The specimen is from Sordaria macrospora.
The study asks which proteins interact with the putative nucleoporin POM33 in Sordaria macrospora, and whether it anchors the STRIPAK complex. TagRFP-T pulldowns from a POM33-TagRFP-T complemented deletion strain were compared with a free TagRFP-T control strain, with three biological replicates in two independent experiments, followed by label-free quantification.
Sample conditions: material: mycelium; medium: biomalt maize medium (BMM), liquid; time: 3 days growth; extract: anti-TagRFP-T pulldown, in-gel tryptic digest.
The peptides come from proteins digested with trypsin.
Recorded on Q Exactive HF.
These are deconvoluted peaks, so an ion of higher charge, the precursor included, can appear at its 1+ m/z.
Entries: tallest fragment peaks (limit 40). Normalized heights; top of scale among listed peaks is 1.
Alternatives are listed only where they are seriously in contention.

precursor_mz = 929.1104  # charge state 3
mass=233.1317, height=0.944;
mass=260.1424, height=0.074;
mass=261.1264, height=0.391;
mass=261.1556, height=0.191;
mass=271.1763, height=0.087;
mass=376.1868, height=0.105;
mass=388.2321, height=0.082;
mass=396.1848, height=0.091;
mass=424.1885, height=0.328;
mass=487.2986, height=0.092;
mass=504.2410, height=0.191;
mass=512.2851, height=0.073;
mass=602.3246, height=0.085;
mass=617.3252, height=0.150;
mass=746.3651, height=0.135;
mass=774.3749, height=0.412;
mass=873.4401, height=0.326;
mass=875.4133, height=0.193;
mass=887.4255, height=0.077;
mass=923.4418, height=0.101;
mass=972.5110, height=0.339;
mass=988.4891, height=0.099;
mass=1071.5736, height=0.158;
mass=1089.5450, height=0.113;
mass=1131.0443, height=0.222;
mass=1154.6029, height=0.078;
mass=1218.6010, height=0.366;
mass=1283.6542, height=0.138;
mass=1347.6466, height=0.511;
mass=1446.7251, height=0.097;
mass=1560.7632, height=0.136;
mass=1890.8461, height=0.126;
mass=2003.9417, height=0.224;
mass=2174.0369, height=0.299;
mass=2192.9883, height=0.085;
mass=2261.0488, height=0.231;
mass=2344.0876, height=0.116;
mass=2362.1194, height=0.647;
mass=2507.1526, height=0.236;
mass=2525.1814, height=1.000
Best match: M(ox)IYTSGIIS(fo)DANKEETLEELQDNK
Confidence: fair
Neutral mass: 2784.309 Da
Labelled peaks: b22 (2525.1814) | a2 (233.1317) | y21 (2362.1194) | y11 (1347.6466) | b2 (261.1264) | y10 (1218.6010) | b3 (424.1885) | y19 (2174.0369) | b22-H2O (2507.1526) | y20 (2261.0488) | y17 (2003.9417) | y20^2+ (1131.0443) | y7 (875.4133) | y4 (504.2410) | y2 (261.1556) | y5 (617.3252) | y6 (746.3651) | y16 (1890.8461) | y21-H2O (2344.0876) | y9 (1089.5450) | y3 (376.1868) | precursor-NH3^3+ (923.4418) | y8 (988.4891)